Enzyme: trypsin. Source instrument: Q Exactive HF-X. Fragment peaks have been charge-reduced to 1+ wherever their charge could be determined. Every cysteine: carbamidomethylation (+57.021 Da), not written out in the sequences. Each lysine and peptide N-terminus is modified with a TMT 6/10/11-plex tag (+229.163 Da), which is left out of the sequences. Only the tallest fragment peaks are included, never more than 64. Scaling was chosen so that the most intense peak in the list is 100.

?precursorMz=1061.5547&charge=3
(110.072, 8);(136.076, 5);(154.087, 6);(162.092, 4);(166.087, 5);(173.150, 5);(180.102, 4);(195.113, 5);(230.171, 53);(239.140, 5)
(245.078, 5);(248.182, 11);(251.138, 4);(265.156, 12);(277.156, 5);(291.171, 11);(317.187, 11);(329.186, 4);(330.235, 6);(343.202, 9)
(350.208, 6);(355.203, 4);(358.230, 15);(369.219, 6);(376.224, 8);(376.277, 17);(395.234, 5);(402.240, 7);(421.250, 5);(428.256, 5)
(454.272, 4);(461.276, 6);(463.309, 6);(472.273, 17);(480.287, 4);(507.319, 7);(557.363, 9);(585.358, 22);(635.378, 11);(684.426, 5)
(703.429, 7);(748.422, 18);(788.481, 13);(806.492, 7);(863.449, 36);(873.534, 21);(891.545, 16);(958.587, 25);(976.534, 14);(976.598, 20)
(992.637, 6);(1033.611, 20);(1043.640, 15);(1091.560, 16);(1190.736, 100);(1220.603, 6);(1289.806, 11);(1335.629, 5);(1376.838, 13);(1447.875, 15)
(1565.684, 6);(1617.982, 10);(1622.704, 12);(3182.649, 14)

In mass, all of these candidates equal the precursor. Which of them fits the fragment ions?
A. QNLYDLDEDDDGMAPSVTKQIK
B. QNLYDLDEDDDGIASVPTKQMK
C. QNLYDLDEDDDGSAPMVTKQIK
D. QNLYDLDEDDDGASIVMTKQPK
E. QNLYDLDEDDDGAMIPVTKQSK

Choice B (QNLYDLDEDDDGIASVPTKQMK).

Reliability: 0.99
Explained peaks: y1 = 376.277; y2 = 507.319; y3 = 635.378; y4 = 992.637; y6 = 1190.736; y7 = 1289.806; y8 = 1376.838; y9 = 1447.875; y11 = 1617.982; b1 = 358.230; b2 = 472.273; b3 = 585.358; b4 = 748.422; b5 = 863.449; b6 = 976.534; b7 = 1091.560; b8 = 1220.603; b9 = 1335.629; b11 = 1565.684; b12 = 1622.704; a1 = 330.235; a3 = 557.363; p = 3182.649; int. DE = 245.078; int. LY = 277.156; int. PTKQ = 684.426; Imm-Y = 136.076; intact tag = 230.171